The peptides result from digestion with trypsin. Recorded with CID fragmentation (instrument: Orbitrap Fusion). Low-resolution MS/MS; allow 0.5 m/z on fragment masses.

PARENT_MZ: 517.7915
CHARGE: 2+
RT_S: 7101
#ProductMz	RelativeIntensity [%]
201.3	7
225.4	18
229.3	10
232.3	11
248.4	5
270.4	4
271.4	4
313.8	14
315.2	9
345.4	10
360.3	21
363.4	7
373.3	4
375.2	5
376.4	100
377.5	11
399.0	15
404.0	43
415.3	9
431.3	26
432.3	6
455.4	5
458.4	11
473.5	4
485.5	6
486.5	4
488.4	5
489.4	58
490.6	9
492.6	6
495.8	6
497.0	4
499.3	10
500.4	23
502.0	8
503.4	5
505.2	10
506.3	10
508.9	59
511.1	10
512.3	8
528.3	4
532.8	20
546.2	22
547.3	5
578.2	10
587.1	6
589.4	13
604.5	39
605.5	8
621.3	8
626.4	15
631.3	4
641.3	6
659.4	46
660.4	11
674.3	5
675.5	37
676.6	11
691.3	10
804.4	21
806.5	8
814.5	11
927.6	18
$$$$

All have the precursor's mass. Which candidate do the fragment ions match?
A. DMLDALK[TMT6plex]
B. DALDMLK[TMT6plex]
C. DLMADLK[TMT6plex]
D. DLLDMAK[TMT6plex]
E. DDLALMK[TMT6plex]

C
Totals of matched b and y ions: 6 for A, 5 for B, 11 for C, 6 for D and 6 for E.

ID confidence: good
Identified fragments:
* 376.4 = y1
* 489.4 = y2
* 604.5 = y3
* 675.5 = y4
* 806.5 = y5
* 404.0 = y5^2+
* 229.3 = b2
* 360.3 = b3
* 431.3 = b4
* 546.2 = b5
* 659.4 = b6
* 528.3 = b5-H2O
* 641.3 = b6-H2O
* 201.3 = a2
* 508.9 = p-H2O^2+
* 377.5 = y1 13C
* 432.3 = b4 13C
* 490.6 = y2 13C
* 547.3 = b5 13C
* 605.5 = y3 13C
* 660.4 = b6 13C
* 676.6 = y4 13C